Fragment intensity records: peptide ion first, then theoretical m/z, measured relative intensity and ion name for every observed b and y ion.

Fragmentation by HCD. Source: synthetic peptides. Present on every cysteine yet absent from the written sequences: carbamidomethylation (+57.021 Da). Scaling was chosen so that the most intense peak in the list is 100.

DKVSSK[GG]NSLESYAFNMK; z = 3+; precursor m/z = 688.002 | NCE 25
(860.397, 100) (y7)
(989.440, 77) (y8)
(773.365, 43) (y6)
(610.302, 37) (y5)
(601.804, 26) (b10++)
(909.938, 24) (y15++)
(539.265, 23) (y4)
(343.198, 22) (b3)
(244.129, 21) (b2)
(537.283, 20) (b9++)
(430.230, 15) (b4)
(480.741, 14) (b8++)
(645.320, 14) (b11++)
(960.474, 12) (b8)
(1102.524, 12) (y9)
(392.196, 11) (y3)
(873.442, 9) (b7)
(759.400, 8) (b6)
(1189.556, 8) (y10)
(147.113, 7) (y1)
(816.888, 7) (y13++)
(278.153, 5) (y2)
(762.370, 5) (b13++)
(1073.559, 5) (b9)
(437.225, 4) (b7++)
(595.282, 4) (y10++)
(652.303, 4) (y11++)
(1303.599, 4) (y11)
(517.262, 3) (b5)

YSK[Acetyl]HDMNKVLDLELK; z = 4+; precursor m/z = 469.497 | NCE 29
(571.306, 100) (y14+++)
(730.435, 88) (y6)
(617.350, 53) (y5)
(260.197, 52) (y2)
(727.887, 35) (y12++)
(147.113, 32) (y1)
(502.324, 30) (y4)
(829.503, 27) (y7)
(687.330, 22) (b11++)
(542.296, 17) (y13+++)
(659.358, 17) (y11++)
(573.274, 14) (b9++)
(389.239, 11) (y3)
(458.555, 10) (b11+++)
(523.740, 10) (b8++)
(337.151, 8) (b5++)
(743.872, 8) (b12++)
(918.377, 8) (b7)
(279.637, 7) (b4++)
(382.518, 7) (b9+++)
(485.594, 7) (y12+++)
(251.103, 6) (b2)
(536.324, 6) (y9++)
(601.844, 6) (y10++)
(673.294, 6) (b5)
(804.334, 5) (b6)
(629.816, 3) (b10++)
(957.598, 3) (y8)
(415.255, 2) (y7++)
(558.267, 2) (b4)

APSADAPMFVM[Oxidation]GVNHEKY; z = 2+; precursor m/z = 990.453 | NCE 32
(442.193, 100) (b5)
(256.129, 58) (b3)
(1467.676, 52) (y12)
(513.230, 50) (b6)
(169.097, 37) (b2)
(690.321, 29) (y5)
(846.410, 29) (y7)
(310.176, 24) (y2)
(576.278, 23) (y4)
(734.342, 21) (y12++)
(327.166, 20) (b4)
(993.446, 19) (y8)
(1239.583, 16) (y10)
(1092.514, 11) (y9)
(888.392, 8) (b9)
(1370.623, 8) (y11)
(439.219, 7) (y3)
(620.295, 7) (y10++)
(741.324, 7) (b8)
(954.935, 7) (y17++)
(1538.713, 7) (y13)
(789.389, 5) (y6)
(987.460, 5) (b10)

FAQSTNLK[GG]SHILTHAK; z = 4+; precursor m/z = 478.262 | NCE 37
(569.341, 100) (y5)
(906.516, 84) (y8)
(456.257, 74) (y4)
(574.830, 73) (y9++)
(218.150, 69) (y2)
(147.113, 65) (y1)
(682.425, 63) (y6)
(219.113, 57) (b2)
(355.209, 56) (y3)
(631.372, 35) (y10++)
(819.484, 35) (y7)
(453.761, 33) (y8++)
(671.349, 33) (b11++)
(347.171, 29) (b3)
(782.434, 25) (y13++)
(410.245, 21) (y7++)
(1148.653, 20) (y9)
(688.394, 14) (y11++)
(738.918, 13) (y12++)
(778.415, 11) (b13++)
(434.203, 10) (b4)
(1261.738, 9) (y10)

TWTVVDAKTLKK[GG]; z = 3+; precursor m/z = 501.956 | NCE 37
(389.251, 100) (y2)
(603.382, 80) (y4)
(261.156, 79) (y1)
(288.134, 60) (b2)
(917.541, 55) (y7)
(1016.610, 54) (y8)
(508.809, 53) (y8++)
(502.335, 47) (y3)
(802.515, 37) (y6)
(731.477, 34) (y5)
(401.761, 24) (y6++)
(459.274, 22) (y7++)
(608.867, 22) (y10++)
(558.343, 12) (y9++)
(131.081, 11) (y1++)
(366.242, 9) (y5++)
(389.182, 9) (b3)
(488.250, 4) (b4)
(1115.678, 4) (y9)

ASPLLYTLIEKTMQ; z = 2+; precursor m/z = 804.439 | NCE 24
(147.076, 100) (y1)
(725.405, 91) (y12++)
(1126.581, 83) (y9)
(749.386, 61) (y6)
(482.297, 60) (b5)
(665.884, 58) (b12++)
(963.518, 51) (y8)
(636.302, 44) (y5)
(645.361, 39) (b6)
(862.470, 35) (y7)
(369.213, 32) (b4)
(507.260, 30) (y4)
(1461.802, 28) (b13)
(1239.665, 22) (y10)
(1330.762, 21) (b12)
(278.117, 20) (y2)
(859.492, 19) (b8)
(972.576, 17) (b9)
(256.129, 14) (b3)
(746.408, 14) (b7)